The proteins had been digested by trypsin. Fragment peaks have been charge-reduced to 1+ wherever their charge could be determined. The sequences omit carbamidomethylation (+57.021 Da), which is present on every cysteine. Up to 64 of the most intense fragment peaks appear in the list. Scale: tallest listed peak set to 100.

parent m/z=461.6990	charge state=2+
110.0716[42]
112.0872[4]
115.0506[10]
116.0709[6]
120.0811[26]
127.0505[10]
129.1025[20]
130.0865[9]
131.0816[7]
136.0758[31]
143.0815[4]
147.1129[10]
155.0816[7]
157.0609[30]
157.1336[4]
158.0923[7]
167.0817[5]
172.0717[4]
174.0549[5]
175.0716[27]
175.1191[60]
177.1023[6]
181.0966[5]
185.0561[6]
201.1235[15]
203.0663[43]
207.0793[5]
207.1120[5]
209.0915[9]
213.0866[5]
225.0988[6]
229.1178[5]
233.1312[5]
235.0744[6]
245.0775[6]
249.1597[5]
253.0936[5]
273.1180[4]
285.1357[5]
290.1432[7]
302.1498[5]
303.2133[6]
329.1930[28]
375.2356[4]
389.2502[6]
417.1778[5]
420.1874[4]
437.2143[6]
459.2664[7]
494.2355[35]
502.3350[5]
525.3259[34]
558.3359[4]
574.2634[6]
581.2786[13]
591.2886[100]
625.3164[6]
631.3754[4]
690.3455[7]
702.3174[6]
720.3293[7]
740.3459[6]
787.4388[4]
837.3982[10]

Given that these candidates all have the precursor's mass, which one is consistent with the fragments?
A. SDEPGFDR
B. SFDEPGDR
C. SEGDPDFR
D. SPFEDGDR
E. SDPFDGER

A; SDEPGFDR.

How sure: firm
Assignments: {"175.1191": "y_1", "290.1432": "y_2", "437.2143": "y_3", "494.2355": "y_4", "591.2886": "y_5", "720.3293": "y_6", "203.0663": "b_2", "158.0923": "y_1-NH3", "273.1180": "y_2-NH3", "420.1874": "y_3-NH3", "574.2634": "y_5-NH3", "702.3174": "y_6-H2O", "185.0561": "b_2-H2O", "175.0716": "a_2", "155.0816": "int. PG", "245.0775": "int. DE", "302.1498": "int. PGF", "417.1778": "int. PGFD", "112.0872": "imm(R-NH3)", "120.0811": "imm(F)"}